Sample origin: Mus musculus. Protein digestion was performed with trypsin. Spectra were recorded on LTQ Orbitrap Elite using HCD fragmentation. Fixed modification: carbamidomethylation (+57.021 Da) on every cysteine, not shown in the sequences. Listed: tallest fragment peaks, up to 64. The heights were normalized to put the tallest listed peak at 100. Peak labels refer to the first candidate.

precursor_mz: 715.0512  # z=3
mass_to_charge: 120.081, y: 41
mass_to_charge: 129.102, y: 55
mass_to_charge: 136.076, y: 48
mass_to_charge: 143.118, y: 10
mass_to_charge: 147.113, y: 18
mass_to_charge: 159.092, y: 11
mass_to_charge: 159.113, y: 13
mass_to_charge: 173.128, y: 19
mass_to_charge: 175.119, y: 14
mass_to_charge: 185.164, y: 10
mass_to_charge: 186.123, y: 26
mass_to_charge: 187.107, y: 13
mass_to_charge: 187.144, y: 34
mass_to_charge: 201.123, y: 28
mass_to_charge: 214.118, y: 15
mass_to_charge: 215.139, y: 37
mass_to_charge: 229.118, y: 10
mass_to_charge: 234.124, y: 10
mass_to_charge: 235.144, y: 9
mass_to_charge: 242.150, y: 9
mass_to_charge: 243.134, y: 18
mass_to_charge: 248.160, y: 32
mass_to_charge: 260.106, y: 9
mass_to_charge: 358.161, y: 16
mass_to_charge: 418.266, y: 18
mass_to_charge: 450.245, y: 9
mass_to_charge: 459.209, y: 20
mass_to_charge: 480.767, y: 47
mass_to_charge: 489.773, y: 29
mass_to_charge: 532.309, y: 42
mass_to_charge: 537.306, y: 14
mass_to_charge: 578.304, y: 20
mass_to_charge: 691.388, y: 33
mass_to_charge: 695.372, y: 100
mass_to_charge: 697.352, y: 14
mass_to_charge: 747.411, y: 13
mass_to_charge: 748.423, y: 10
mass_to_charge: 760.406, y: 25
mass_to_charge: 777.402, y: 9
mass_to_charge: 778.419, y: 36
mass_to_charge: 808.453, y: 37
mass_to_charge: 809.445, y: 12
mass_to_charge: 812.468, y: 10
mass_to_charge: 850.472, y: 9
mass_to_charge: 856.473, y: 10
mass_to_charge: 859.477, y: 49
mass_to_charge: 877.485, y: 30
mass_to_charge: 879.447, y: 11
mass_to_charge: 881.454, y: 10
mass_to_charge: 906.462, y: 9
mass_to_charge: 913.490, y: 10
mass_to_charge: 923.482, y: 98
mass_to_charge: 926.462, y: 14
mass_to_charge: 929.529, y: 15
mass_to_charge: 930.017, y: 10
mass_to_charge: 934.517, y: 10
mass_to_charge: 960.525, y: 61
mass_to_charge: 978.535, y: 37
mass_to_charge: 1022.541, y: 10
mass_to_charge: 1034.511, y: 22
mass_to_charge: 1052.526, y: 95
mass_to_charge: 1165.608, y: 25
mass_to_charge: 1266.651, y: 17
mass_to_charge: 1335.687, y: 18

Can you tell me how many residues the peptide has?
19 residues in total.

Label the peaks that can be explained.
- y1+, 147.11
- y2+, 248.16
- y4+, 418.27
- y5+, 532.31
- y6+, 695.37
- y7+, 808.45
- y8+, 923.48
- y9+, 1052.53
- y10+, 1165.61
- y11+, 1266.65
- b2+, 214.12
- b4+, 450.25
- b5+, 578.30
- b6+, 691.39
- b7+, 778.42
- b8+, 877.49
- b9+, 978.54
- b9++, 489.77
- b12+, 1335.69
- y1-H2O+, 129.10
- y4-NH3++, 201.12
- y8-NH3+, 906.46
- y9-H2O+, 1034.51
- b7-H2O+, 760.41
- b8-H2O+, 859.48
- b9-H2O+, 960.53
- b9-H2O++, 480.77
- b10-H2O++, 537.31
- a2+, 186.12
- int SV-CO, 159.11
- int SV, 187.11
- int TL-CO, 187.14
- int TL, 215.14
- int DL, 229.12
- int QL, 242.15
- int LE, 243.13
- int LED, 358.16
- int TLED, 459.21
- immonium Y, 136.08

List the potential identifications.
  NVVHQLSVTLEDLYNGITK, probability 99%

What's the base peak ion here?
That's y6+ at m/z 695.372, in other words the last 6 residues (YNGITK), charge 1+.